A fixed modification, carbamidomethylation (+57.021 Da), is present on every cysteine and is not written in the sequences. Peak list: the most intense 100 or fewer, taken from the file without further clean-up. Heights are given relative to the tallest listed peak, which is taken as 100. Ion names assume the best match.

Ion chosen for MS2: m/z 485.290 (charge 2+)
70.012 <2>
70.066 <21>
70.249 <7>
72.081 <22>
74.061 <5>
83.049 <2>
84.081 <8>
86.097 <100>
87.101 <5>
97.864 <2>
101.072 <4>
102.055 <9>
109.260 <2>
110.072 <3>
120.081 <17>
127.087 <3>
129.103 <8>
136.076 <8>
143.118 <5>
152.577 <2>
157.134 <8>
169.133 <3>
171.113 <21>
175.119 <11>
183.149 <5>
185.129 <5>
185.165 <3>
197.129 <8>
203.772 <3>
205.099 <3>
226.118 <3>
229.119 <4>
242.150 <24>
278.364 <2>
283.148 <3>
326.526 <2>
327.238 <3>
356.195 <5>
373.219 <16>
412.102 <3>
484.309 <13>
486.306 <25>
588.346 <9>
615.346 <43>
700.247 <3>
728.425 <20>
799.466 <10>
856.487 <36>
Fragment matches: 175.119 y1 +R | 373.219 y3 +PT | 615.346 y5 +EL | 728.425 y6 +L | 799.466 y7 +A | 856.487 y8 +G | 171.113 b2 +LG | 242.150 b3 +A | 356.195 y3-NH3 | 143.118 a2 | 157.134 internal-AL-CO | 185.129 internal-AL | 70.066 imm. P | 74.061 imm. T | 86.097 imm. L/I | 102.055 imm. E | 87.101 imm. L/I M+1
Sequences that fit:
* LGALELPTR (0.99)
Calculated monoisotopic mass: 968.5655 Da
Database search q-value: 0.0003
Neutral mass: 968.565 Da

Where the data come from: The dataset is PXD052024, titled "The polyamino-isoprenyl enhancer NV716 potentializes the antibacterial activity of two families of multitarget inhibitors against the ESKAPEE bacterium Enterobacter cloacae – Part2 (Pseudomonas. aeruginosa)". organism=Pseudomonas aeruginosa BWHPSA046. Sample details: strain: PAO1; material: total cell lysate; extract: streptavidin enrichment of desthiobiotin-clicked proteins. Enzymatic digestion was performed using trypsin. Instrument for these spectra: Q Exactive Plus. Processing: isotope clusters collapsed and converted to charge 1; other peaks left as measured.